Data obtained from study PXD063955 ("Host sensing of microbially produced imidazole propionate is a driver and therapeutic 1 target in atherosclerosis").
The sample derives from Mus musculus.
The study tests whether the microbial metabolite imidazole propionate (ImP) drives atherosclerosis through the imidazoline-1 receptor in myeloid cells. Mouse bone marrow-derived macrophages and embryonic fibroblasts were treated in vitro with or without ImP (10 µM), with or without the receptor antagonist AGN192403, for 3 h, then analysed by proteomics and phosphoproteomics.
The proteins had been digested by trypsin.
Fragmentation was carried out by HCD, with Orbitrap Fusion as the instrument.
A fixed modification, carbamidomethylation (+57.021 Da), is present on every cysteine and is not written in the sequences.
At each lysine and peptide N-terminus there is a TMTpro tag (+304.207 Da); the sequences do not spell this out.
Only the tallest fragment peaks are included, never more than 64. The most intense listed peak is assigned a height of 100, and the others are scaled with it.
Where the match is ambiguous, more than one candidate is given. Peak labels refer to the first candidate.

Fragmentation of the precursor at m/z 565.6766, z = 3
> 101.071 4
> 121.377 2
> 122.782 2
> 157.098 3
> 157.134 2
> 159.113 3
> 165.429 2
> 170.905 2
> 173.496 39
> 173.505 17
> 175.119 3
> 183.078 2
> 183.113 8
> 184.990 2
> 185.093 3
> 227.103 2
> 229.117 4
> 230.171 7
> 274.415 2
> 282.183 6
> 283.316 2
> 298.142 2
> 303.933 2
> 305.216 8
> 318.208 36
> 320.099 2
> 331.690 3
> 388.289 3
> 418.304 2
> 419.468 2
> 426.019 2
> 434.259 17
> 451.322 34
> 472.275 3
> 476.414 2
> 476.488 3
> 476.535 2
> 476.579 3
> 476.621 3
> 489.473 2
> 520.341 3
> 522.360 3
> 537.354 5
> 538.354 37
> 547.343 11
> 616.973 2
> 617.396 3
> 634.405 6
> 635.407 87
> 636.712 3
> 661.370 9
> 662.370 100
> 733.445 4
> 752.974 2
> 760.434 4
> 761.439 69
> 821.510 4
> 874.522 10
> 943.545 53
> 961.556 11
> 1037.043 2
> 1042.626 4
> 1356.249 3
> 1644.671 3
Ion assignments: 451.322 y1 +K | 538.354 y2 +S | 635.407 y3 +P | 318.208 y3^2 | 821.510 y5 +SV | 434.259 b1 +E | 547.343 b2 +I | 662.370 b3 +D | 761.439 b4 +V | 874.522 b5 +I | 961.556 b6 +S | 520.341 y2-18 | 617.396 y3-18 | 943.545 b6-18 | 733.445 a4 | 157.098 int(PS-28) | 185.093 int(PS) | 229.117 int(ID) | 305.216 tag ion
Ranked matches:
* EIDVISVPSK (0.99)
Modifications: only the fixed ones
Molecular formula: C64[13C]14H133N13[15N]4O23
Error: -1.9 ppm
Bond coverage: 9 of 9
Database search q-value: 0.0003
Taxon: Mus musculus
Neutral mass: 1694.008 Da